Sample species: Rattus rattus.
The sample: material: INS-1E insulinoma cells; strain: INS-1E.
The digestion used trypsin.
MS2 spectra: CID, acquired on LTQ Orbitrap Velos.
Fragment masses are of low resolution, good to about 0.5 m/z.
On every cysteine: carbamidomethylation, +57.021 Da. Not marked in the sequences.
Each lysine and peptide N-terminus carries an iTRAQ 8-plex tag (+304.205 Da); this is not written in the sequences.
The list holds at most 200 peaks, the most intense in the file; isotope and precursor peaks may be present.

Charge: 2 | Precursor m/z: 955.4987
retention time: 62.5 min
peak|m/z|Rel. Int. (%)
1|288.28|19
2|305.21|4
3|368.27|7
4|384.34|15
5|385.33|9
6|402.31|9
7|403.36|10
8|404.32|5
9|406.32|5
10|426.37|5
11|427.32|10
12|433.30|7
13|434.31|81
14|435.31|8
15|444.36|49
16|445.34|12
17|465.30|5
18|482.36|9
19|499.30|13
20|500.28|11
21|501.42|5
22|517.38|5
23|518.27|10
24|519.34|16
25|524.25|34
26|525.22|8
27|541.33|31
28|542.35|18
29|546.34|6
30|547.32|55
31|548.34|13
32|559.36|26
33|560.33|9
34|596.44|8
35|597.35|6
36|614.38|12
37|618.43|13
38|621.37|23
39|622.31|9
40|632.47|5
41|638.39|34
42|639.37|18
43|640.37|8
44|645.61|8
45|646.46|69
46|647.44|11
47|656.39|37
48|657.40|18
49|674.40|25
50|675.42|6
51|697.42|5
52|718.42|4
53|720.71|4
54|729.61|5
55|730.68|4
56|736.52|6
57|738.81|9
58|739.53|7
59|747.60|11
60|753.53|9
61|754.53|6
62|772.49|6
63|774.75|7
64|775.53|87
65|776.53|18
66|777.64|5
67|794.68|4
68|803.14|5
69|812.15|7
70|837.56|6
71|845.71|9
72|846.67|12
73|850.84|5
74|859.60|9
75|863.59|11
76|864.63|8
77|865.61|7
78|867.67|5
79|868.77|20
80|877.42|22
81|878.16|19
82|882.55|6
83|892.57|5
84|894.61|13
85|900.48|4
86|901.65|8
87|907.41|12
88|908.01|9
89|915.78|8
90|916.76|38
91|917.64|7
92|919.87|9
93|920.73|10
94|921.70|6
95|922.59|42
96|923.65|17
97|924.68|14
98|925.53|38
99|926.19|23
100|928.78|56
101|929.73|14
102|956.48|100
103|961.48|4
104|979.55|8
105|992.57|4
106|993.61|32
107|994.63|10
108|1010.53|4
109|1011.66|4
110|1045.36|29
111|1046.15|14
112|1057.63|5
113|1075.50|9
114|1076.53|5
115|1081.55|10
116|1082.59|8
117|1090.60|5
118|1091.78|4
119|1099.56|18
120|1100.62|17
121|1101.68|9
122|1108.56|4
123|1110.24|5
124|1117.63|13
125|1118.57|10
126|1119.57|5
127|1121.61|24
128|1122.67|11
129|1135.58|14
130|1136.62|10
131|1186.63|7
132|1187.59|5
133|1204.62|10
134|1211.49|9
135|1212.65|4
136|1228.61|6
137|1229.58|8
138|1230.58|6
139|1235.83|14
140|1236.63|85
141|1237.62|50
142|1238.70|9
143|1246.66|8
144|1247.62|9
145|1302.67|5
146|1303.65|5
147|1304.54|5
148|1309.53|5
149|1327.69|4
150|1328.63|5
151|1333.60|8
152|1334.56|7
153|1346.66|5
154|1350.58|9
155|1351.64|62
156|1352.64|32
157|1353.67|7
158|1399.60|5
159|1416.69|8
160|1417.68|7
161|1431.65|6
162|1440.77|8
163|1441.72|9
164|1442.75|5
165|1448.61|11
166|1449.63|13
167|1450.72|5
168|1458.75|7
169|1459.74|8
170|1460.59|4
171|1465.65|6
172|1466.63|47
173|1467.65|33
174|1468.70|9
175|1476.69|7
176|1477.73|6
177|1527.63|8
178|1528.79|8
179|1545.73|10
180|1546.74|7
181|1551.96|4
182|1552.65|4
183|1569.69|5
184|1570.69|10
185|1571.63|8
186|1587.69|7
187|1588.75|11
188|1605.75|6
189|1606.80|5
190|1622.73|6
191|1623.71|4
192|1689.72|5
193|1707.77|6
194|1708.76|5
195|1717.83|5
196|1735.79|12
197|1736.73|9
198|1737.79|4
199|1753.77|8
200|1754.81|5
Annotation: 288.28 y2+, 444.36 y3+, 559.36 y4+, 674.40 y5+, 1135.58 y9+, 1476.69 y12+, 434.31 b1+, 547.32 b2+, 646.46 b3+, 775.53 b4+, 922.59 b5+, 993.61 b6+, 1121.61 b7+, 1236.63 b8+, 1351.64 b9+, 1466.63 b10+, 426.37 y3-H2O+, 427.32 y3-NH3+, 541.33 y4-H2O+, 656.39 y5-H2O+, 772.49 y6-NH3+, 900.48 y7-NH3+, 1246.66 y10-H2O+, 1247.62 y10-NH3+, 1346.66 y11-NH3+, 1458.75 y12-H2O+, 1459.74 y12-NH3+, 1333.60 b9-H2O+, 1605.75 b11-NH3+, 1717.83 b12-H2O+, 406.32 a1+, 519.34 a2+, 618.43 a3+, 894.61 a5+, 435.31 b1+ isotope, 445.34 y3+ isotope, 548.34 b2+ isotope, 560.33 y4+ isotope, 647.44 b3+ isotope, 675.42 y5+ isotope, 776.53 b4+ isotope, 923.65 b5+ isotope, 994.63 b6+ isotope, 1122.67 b7+ isotope, 1136.62 y9+ isotope, 1237.62 b8+ isotope, 1334.56 b9-H2O+ isotope, 1352.64 b9+ isotope, 1460.59 y12-NH3+ isotope, 1467.65 b10+ isotope, 1477.73 y12+ isotope, 1606.80 b11-NH3+ isotope
Putative IDs: {"ELVEFAQDDDRLR": 0.99}
Modifications: only the fixed ones | Mass error: -1.0 ppm | Cleavages seen: 11 of 12 | Precursor neutral mass: 1908.983 Da